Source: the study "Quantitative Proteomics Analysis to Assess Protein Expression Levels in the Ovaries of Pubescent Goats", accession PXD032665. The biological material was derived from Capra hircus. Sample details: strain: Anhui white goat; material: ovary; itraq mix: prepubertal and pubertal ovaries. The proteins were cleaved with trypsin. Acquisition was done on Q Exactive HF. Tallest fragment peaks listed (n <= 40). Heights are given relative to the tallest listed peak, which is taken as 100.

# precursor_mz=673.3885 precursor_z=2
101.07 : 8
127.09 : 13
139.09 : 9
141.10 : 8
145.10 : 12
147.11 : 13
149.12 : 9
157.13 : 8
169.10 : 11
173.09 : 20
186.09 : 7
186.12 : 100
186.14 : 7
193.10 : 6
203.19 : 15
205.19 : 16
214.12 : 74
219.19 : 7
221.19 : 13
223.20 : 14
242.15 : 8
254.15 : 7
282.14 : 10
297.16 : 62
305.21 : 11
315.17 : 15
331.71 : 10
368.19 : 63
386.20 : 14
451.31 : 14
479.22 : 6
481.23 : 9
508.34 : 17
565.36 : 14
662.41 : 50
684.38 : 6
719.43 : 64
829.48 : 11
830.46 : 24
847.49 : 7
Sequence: NVTAIQGPGGK(itraq8) (99%)
Modifications: an iTRAQ 8-plex tag on K11
Elemental formula: C51[13C]7H100N17[15N]O18
Calculated monoisotopic mass: 1344.7668 Da
Mass error: -3.2 ppm
Explained intensity: 72%
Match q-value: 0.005
Protein's organism: Capra hircus
Observed mass: 1344.762 Da
Residues whose order the peaks leave open: N1-V2
Identified fragments: {"imm Q": 101.07, "internal TA": 173.09, "internal QG": 186.09, "a2": 186.12, "b2": 214.12, "internal IQ": 242.15, "b3-H2O": 297.16, "b3": 315.17, "b4-H2O": 368.19, "b4": 386.20, "y1": 451.31, "y2": 508.34, "y3": 565.36, "y4": 662.41, "b7": 684.38, "y5": 719.43, "y6-NH3": 830.46, "y6": 847.49}